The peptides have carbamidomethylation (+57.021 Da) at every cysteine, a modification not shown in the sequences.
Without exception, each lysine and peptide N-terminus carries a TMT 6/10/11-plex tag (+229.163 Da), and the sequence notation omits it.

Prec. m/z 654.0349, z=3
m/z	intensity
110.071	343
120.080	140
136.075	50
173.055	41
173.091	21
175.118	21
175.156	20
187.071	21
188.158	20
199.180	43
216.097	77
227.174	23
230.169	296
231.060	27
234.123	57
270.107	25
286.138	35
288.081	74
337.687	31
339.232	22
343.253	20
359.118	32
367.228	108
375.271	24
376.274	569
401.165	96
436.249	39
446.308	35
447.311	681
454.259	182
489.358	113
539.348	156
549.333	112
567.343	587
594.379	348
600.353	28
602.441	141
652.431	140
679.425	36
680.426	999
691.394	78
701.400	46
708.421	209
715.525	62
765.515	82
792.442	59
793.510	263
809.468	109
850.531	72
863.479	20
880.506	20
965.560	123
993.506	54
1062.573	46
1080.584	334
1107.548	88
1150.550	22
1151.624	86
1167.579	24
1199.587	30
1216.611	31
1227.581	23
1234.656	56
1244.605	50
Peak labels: y1 376.274, y2 447.311, y3 594.379, y4 708.421, y5 809.468, y6 880.506, y9 1167.579, b1 367.228, b2 454.259, b3 567.343, b4 680.426, b5 793.510, b6 850.531, b7 965.560, b8 1080.584, b9 1151.624, y4-NH3 691.394, y5-NH3 792.442, y6-NH3 863.479, y9-NH3 1150.550, b2-H2O 436.249, b3-H2O 549.333, b8-H2O 1062.573, b10-H2O 1234.656, a1 339.232, a3 539.348, a4 652.431, a5 765.515, int. GD 173.055, int. AT 173.091, int. DA 187.071, int. LL-CO 199.180, int. TN 216.097, int. LL 227.174, int. DD 231.060, int. IGD 286.138, int. GDD 288.081, int. GDDA 359.118, int. IGDD 401.165, imm(H) 110.071, imm(F) 120.080, intact tag 230.169
Rank 1: HSLLIGDDATNFAK (confident, 99%)
Mods: only the fixed ones
Molecular formula: C82[13C]8H144N20[15N]2O26
Calculated mass: 1959.0831 Da
Intensity explained: 87%
Backbone bonds with an ion: 13 of 13
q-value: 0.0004
Source protein: Uncharacterized protein (NEMVEDRAFT_v1g79749, A7RFG0)
Position in protein: 130-143
Taxon: Nematostella vectensis

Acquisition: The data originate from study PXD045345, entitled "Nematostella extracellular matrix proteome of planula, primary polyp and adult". Sample origin: Nematostella vectensis. The sample: material: decellularized mesoglea (extracellular matrix). For digestion, trypsin was used. Instrument = Q Exactive.